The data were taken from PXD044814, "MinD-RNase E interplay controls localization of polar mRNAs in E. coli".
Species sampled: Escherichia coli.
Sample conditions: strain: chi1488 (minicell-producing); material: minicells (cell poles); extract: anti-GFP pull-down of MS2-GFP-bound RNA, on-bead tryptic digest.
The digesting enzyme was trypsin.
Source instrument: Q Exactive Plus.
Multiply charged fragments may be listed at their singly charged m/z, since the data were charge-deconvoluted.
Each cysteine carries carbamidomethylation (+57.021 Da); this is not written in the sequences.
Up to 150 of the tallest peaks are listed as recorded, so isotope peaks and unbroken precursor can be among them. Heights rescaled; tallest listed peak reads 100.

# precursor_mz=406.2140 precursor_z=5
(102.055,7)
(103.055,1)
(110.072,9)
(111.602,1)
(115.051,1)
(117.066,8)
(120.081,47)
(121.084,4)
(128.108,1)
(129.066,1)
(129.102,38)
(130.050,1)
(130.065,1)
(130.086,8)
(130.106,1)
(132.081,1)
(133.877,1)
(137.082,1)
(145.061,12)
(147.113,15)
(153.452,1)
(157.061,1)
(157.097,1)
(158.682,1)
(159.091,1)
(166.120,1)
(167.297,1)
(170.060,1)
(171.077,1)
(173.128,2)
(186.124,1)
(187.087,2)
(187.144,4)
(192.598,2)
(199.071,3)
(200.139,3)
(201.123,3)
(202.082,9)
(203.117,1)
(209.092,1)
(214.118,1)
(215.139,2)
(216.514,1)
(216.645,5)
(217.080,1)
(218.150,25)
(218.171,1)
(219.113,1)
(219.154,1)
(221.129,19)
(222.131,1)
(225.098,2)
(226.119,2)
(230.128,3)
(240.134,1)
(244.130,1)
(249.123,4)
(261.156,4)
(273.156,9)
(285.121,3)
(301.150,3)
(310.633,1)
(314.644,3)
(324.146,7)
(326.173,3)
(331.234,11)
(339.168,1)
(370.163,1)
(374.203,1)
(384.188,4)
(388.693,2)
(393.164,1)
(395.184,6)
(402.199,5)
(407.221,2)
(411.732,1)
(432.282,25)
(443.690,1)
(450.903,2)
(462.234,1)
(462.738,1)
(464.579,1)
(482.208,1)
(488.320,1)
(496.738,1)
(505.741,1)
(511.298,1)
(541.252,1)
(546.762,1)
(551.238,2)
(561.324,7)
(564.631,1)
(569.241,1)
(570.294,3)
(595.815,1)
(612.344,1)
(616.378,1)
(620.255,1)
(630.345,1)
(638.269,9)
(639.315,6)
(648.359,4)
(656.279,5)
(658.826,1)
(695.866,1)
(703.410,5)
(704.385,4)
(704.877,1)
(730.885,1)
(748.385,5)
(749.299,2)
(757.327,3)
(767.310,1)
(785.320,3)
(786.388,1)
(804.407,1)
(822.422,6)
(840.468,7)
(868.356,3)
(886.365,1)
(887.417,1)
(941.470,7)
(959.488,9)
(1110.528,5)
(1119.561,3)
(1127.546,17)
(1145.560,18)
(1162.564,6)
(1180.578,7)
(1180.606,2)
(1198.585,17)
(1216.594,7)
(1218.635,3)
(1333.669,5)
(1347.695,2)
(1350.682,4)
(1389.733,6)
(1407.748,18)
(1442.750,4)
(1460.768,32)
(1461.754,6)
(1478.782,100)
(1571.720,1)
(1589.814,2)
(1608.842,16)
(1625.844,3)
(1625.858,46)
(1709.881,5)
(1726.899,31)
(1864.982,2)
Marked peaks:
147.11: y1 +K
261.16: y2 +N
488.32: y4 +KV
616.38: y5 +Q
703.41: y6 +S
840.47: y7 +H
1180.61: y10 +PQD
1407.75: y12 +AR
1478.78: y13 +A
1625.86: y14 +F
1726.90: y15 +T
145.06: b2 +SG
202.08: b3 +G
301.15: b4 +V
402.20: b5 +T
129.10: y1-H2O
130.09: y1-NH3
244.13: y2-NH3
411.73: y7-H2O^2+
1389.73: y12-H2O
695.87: y12-NH3^2+
1460.77: y13-H2O
730.89: y13-H2O^2+
1709.88: y15-NH3
1864.98: y17-H2O
384.19: b5-H2O
117.07: a2
273.16: a4
374.20: a5
115.05: internal GG
157.10: internal GV
173.13: internal VT-CO
186.12: internal VN-CO
201.12: internal VT
214.12: internal VN
219.11: internal FA
221.13: internal TF-CO
225.10: internal HS
226.12: internal PQ
249.12: internal TF
110.07: Imm-H
120.08: Imm-F
121.08: Imm-F M+1
222.13: internal TF-CO M+1
Leading candidate: SGGVTFAARPQDHSQKVNK
Confidence: 99%
Modifications: none
Molecular formula: C86H139N29O28
Calculated monoisotopic mass: 2026.0344 Da
Mass error: -0.4 ppm
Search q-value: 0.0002
Order not shown by the fragments: S1-G2, A8-R9, P10-D12, K16-V17